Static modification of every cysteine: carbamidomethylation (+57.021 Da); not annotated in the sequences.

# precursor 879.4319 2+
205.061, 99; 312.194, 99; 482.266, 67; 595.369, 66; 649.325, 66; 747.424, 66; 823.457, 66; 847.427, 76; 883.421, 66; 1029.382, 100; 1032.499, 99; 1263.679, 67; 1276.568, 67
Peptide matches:
* GM[+15.9949]GTDENTIIDILGHR: 90%
Modified residues: oxidation on M2; Molecular formula: C72H120N22O27S; Calculated monoisotopic mass: 1756.8414 Da; Precursor mass error: +4.5 ppm; Share of listed intensity explained: 51%; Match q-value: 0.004; Protein match: Annexin (T265_08893, A0A074Z7L5); Organism: Opisthorchis viverrini; Precursor neutral mass: 1756.849 Da; Order not fixed by the main ion series: G1-M2, G3-I9, I10-D11, L13-R16
Peak labels: 205.061: b2; 482.266: y4; 595.369: y5; 823.457: y7; 847.427: parent-CH4SO++; 1263.679: y11-NH3; 1276.568: b12

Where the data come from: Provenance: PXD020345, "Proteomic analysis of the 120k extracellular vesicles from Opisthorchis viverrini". Sample organism: Opisthorchis viverrini. Experimental condition: material: 120k extracellular vesicles from adult worm excretory/secretory products; medium: RPMI 1640 with 1% glucose; extract: intravesicular cargo proteins (sonication release); fraction: gel slice 4. Proteolysis was carried out with trypsin. Mass spectrometer used: TripleTOF 6600.